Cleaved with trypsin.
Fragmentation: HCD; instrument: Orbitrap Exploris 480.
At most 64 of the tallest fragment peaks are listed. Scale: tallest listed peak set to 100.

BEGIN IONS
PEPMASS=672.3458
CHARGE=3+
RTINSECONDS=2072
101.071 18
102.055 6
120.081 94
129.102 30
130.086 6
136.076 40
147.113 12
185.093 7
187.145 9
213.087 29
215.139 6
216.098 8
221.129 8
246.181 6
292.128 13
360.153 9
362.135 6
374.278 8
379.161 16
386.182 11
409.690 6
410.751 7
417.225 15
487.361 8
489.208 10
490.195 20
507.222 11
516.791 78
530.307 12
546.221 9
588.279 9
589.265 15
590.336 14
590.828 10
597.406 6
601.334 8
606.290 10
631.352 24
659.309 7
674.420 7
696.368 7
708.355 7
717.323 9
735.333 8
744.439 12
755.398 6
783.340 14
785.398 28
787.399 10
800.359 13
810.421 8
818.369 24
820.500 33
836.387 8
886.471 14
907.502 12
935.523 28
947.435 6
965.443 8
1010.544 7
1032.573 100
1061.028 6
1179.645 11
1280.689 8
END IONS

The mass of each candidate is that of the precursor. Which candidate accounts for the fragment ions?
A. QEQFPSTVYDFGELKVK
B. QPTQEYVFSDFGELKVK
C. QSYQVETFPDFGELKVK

C: QSYQVETFPDFGELKVK. A count of matched b and y ions gives 9 for A, 7 for B and 17 for C.

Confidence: 99%
Peak annotations:
- y9+, 1032.573
- imm. F, 120.081
- y9++, 516.791
- imm. Y, 136.076
- y7+, 820.500
- y1-H2O+, 129.102
- int PD, 213.087
- y8+, 935.523
- b7-H2O+, 818.369
- b4-NH3+, 490.195
- a1+, 101.071
- b3+, 379.161
- b5-NH3+, 589.265
- int YQ, 292.128
- y1+, 147.113
- b4+, 507.222
- y10+, 1179.645
- b4-H2O+, 489.208
- b5+, 606.290
- b5-H2O+, 588.279
- int PDFGE, 546.221
- b6-H2O+, 717.323
- int FPD, 360.153
- y14-NH3++, 810.421
- b8-H2O+, 965.443
- y3+, 374.278
- b2+, 216.098
- b7+, 836.387
- y4+, 487.361
- b6+, 735.333
- y11+, 1280.689
- y7++, 410.751
- int PD-CO, 185.093
- int PDFGEL, 659.309
- y12-H2O++, 696.368
- y1-NH3+, 130.086
- imm. E, 102.055
- y2+, 246.181
- b3-NH3+, 362.135